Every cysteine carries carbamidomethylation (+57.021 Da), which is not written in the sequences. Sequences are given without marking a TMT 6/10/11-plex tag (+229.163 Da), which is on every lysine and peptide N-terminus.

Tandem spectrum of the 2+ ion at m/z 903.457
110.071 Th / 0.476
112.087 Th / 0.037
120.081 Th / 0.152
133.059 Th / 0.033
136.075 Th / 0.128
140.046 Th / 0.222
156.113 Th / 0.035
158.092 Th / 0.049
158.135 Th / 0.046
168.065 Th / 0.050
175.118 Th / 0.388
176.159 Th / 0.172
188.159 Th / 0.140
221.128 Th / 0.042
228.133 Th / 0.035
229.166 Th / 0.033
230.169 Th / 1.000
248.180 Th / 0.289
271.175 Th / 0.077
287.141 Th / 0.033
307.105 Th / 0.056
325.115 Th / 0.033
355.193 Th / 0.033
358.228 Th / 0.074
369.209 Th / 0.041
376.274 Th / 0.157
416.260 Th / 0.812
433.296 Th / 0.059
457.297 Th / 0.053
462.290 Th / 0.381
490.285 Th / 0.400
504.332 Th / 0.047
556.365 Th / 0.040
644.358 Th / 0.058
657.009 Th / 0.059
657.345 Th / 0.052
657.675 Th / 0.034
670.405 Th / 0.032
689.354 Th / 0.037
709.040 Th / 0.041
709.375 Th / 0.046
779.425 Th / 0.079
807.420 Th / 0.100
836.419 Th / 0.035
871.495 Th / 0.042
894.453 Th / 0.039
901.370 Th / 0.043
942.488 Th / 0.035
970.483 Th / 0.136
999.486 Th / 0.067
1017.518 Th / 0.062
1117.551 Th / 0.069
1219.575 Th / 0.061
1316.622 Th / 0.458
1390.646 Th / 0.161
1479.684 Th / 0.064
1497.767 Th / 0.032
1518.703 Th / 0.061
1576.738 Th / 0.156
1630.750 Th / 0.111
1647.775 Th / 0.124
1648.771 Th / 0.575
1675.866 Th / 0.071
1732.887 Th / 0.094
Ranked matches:
* PYPGYYFTGDGALR (very strong)
Modifications: only the fixed ones; Elemental formula: C83[13C]4H121N18[15N]O23; Neutral mass: 1804.899 Da
Ion assignments: y1 (175.118), y4 (416.260), y7 (689.354), y8 (836.419), y9 (999.486), y11 (1219.575), y12 (1316.622), y13 (1479.684), b2 (490.285), b4 (644.358), b5 (807.420), b6 (970.483), b7 (1117.551), b10 (1390.646), b12 (1518.703), y1-NH3 (158.092), y2-NH3 (271.175), a2 (462.290), a5 (779.425), a6 (942.488), precursor-H2O^2 (894.453), immonium R-NH3 (112.087), immonium F (120.081), immonium Y (136.075), tag ion (230.169)

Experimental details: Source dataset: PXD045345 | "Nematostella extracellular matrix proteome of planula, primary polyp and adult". Sampled organism(s): Nematostella vectensis. Recorded for this sample: material: decellularized mesoglea (extracellular matrix). The proteins were cleaved with trypsin. Acquisition was done on Q Exactive.